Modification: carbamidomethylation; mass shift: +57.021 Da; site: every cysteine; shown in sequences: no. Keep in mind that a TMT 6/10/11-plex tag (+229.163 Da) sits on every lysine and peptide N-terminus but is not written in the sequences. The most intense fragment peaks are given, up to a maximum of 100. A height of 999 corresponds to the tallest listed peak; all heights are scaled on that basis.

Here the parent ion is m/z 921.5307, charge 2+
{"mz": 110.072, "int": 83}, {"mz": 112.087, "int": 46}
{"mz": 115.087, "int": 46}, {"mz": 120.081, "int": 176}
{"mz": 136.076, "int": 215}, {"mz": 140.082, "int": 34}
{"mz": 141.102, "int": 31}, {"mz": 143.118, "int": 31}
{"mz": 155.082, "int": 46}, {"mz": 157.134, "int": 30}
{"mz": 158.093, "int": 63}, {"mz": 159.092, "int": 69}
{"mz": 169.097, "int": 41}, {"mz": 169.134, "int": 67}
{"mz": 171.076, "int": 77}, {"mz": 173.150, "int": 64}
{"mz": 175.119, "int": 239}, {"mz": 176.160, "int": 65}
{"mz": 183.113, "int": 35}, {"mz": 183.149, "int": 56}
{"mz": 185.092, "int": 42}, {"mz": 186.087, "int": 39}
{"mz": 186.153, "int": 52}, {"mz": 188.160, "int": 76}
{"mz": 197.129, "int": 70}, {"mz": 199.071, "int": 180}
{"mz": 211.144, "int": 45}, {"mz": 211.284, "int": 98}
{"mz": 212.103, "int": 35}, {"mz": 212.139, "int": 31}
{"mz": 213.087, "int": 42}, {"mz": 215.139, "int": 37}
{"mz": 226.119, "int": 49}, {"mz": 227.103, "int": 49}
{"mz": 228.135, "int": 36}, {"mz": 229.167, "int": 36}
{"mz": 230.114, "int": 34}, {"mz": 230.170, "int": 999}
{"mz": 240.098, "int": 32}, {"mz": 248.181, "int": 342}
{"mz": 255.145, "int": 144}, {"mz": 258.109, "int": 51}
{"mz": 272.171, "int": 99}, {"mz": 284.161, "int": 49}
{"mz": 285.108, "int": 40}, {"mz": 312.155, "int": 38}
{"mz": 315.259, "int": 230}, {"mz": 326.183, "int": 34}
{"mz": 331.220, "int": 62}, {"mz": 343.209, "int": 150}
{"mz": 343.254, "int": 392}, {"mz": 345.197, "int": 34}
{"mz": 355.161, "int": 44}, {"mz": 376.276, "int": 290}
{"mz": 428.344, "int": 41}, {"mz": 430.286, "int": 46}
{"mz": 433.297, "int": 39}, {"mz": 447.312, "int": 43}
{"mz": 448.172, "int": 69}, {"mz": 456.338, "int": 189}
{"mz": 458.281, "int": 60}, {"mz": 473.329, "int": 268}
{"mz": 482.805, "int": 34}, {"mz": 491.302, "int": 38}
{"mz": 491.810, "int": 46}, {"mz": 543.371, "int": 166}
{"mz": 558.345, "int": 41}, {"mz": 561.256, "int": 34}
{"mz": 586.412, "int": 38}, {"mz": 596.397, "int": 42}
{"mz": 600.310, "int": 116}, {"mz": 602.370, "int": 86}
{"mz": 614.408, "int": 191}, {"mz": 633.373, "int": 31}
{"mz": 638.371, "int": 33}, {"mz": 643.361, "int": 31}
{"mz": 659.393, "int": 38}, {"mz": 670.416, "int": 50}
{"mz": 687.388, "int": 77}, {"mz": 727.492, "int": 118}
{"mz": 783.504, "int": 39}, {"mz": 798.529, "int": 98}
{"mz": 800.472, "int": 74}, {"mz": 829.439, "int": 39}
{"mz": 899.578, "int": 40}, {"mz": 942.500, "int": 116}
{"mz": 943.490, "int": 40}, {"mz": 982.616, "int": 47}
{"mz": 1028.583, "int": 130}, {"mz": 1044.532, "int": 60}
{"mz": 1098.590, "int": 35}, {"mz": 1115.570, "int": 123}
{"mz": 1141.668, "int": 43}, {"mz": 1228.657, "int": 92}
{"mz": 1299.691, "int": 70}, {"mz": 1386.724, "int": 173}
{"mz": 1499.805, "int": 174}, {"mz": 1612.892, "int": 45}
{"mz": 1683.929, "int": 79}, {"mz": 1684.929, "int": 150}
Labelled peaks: 175.12 y1 +R, 272.17 y2 +P, 343.21 y3 +A, 600.31 y5 +QE, 943.49 y8 +TLE, 1044.53 y9 +T, 1115.57 y10 +A, 1228.66 y11 +I, 1299.69 y12 +A, 1386.72 y13 +S, 1499.81 y14 +L, 343.25 b1 +L, 456.34 b2 +L, 543.37 b3 +S, 614.41 b4 +A, 727.49 b5 +I, 798.53 b6 +A, 899.58 b7 +T, 158.09 y1-NH3, 255.15 y2-NH3, 326.18 y3-NH3, 596.40 b4-H2O, 982.62 b8-H2O, 315.26 a1, 428.34 a2, 586.41 a4, 112.09 immonium R-NH3, 230.17 intact tag
Ranked matches:
* LLSAIATTLEQEAPR [confident]
Modifications: only the fixed ones
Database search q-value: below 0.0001
Protein: Gamma-glutamyl phosphate reductase (proA, Q31KX4)
Position in protein: 33-47
Organism: Synechococcus elongatus
Neutral mass: 1841.047 Da
Stretches of unproven order: T8-E10, Q11-E12

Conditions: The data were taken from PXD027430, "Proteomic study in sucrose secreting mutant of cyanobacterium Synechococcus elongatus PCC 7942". The sample was taken from Synechococcus elongatus PCC 7942 = FACHB-805. Proteomic analysis of a Synechococcus elongatus PCC 7942 strain engineered for inducible sucrose secretion, to see how sucrose export changes the proteome. Samples were TMT-labelled and pooled, so the single run holds several conditions mixed together. Sample details: strain: PCC 7942. Cleavage enzyme: trypsin. Instrument of acquisition: Q Exactive HF.